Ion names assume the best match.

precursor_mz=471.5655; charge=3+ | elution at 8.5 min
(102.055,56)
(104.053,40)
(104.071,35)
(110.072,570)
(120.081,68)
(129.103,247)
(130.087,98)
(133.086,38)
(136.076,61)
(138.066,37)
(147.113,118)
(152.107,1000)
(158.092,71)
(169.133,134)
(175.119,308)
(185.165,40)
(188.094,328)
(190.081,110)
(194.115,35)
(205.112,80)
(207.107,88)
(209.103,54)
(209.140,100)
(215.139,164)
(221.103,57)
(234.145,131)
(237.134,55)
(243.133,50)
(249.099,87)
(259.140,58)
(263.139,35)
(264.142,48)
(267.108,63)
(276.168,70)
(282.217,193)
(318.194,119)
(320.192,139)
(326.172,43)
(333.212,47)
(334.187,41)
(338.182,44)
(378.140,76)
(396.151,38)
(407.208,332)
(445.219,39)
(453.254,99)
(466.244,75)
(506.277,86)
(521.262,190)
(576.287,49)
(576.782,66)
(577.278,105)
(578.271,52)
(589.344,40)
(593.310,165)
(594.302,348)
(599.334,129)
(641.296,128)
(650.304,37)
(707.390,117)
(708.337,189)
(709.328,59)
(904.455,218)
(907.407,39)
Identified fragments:
immonium H 110.07
y3 407.21
y1 175.12
y7 904.46
y8^2+ 521.26
y6 708.34
y5 593.31
a2 215.14
y10-H2O^2+ 641.30
y9-NH3^2+ 577.28
y4 506.28
int(EEH-H2O) 378.14
y1-NH3 158.09
y2 276.17
y9-H2O^2+ 576.78
y2-NH3 259.14
immonium E 102.06
b2 243.13
y5-NH3 576.29
immonium M 104.05
b7 907.41
int(EEH) 396.15
y10^2+ 650.30
Leading candidate: LEEHK(cr)DSVMTR
Conf.: 0.99
Modifications: crotonylation on K5
Monoisotopic mass: 1411.6766 Da
Precursor error: -1.3 ppm
Intensity explained: 40%
Bonds covered: 10 of 10
Protein match: Dual-specificity RNA pseudouridine synthase RluA (rluA, Q8XA10)
Protein's organism: Escherichia coli
Order taken from the database: none

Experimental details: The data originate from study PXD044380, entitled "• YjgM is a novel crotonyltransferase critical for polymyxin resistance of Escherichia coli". The sample was obtained from Escherichia coli. Whole-cell protein digested with trypsin; crotonyl-lysine peptides enriched with anti-crotonyl resin; nanoLC on a 15 cm C18 column with a 40 min gradient; NSI Q Exactive Plus MS/MS. The proteins underwent trypsin digestion. The peptide ions were fragmented by HCD.